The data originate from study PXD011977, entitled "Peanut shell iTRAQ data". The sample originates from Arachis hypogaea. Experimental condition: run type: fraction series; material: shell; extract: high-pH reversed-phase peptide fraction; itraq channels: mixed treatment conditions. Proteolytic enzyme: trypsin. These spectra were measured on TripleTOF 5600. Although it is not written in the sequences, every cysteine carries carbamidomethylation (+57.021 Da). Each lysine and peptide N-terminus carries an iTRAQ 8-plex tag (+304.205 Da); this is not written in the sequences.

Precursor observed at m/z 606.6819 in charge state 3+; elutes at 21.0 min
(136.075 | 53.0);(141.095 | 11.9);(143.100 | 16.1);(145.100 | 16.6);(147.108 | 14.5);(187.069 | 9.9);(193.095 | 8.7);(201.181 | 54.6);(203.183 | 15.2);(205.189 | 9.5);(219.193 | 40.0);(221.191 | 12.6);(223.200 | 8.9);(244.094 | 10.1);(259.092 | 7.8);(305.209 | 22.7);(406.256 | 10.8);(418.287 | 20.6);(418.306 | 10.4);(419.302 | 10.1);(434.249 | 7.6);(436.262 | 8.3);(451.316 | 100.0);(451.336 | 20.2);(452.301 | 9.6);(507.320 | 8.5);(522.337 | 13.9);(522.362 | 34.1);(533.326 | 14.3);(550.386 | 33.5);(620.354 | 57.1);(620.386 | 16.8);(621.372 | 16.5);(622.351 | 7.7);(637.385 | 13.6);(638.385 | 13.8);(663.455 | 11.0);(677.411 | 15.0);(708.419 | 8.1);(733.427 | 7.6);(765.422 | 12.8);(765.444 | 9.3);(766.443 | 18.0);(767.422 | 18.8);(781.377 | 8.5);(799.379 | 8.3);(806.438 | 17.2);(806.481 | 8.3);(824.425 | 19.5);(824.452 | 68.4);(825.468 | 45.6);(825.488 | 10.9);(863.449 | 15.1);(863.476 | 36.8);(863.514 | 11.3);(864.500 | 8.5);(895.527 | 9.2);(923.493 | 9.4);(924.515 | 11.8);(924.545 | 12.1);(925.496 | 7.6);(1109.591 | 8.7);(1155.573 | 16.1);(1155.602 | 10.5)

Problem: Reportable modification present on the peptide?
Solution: No.

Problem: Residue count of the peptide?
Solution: It has 11 residues.

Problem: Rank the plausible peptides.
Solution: TTLGEGYELVK
Estimated probability: 0.99

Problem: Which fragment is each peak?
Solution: y1 (451.316); immonium Y (136.075); b6 (863.476); y2 (550.386); tag ion (305.209); b3 (620.386); b8 (1155.573); b4 (677.411); b1 (406.256); internal GEG (244.094)